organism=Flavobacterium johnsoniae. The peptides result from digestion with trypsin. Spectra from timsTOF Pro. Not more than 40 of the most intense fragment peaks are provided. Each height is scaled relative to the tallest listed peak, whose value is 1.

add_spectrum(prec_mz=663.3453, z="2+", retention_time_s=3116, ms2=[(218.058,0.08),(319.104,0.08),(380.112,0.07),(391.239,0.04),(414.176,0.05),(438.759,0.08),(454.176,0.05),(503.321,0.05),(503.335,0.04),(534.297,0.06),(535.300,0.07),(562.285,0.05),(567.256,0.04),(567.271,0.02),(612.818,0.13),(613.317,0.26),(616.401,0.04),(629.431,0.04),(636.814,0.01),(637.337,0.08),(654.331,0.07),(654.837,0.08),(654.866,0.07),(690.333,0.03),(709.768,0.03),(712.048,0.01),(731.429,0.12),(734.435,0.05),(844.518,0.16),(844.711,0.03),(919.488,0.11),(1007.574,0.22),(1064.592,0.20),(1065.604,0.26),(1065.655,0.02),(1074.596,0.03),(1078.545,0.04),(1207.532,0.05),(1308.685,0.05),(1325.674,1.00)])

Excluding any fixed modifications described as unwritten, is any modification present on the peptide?
Yes, carbamidomethylation on C2.

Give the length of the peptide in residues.
The peptide is 11 residues long.

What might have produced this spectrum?
TC(+57.02)GYIDILKDK
How sure: confident, 99%

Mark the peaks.
1325.674 [precursor]; 1065.604 [y9 13C]; 1007.574 [y8]; 1064.592 [y9]; 844.518 [y7]; 612.818 [y10 2+]; 731.429 [y6]; 319.104 [b3]; 654.837 [precursor-NH3 2+]; 654.331 [precursor-H2O 2+]; 503.321 [y4]; 616.401 [y5]